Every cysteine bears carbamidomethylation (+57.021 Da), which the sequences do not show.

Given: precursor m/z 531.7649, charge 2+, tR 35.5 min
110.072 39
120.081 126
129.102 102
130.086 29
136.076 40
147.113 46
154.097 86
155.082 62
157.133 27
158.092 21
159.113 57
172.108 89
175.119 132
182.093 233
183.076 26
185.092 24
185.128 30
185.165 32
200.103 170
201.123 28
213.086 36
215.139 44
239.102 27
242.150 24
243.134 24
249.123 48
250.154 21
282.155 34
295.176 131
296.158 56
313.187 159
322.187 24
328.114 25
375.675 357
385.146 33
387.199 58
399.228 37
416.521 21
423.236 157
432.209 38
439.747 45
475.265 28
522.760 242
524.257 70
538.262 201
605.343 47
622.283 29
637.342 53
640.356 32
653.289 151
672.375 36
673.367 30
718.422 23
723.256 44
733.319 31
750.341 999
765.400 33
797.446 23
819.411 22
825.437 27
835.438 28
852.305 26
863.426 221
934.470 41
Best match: QALPDDTFR (prob. 99%)
Modified residues: none
Molecular formula: C46H71N13O16
Precursor error: +1.0 ppm
Explained intensity: 72%
Bond coverage: 8 of 8
Protein: Reticulon-4 receptor (RTN4R, Q9BZR6)
Residues the ladder does not order: none
Ions assigned:
y6: 750.341
y6^2+: 375.675
precursor-H2O^2+: 522.760
b2-H2O: 182.093
y7: 863.426
y4: 538.262
b2: 200.103
b3: 313.187
y3: 423.236
y5: 653.289
y1: 175.119
b3-H2O: 295.176
imm F: 120.081
a2: 172.108
b3-NH3: 296.158
int(TF): 249.123
y8: 934.470
int(PD): 213.086
y6-NH3: 733.319
int(AL): 185.128
b6-H2O: 622.283
int(AL-CO): 157.133
b2-NH3: 183.076
int(PDD): 328.114
int(PD-CO): 185.092
y2: 322.187
y1-NH3: 158.092

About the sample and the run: This one is from Homo sapiens. Fragmentation mode: HCD.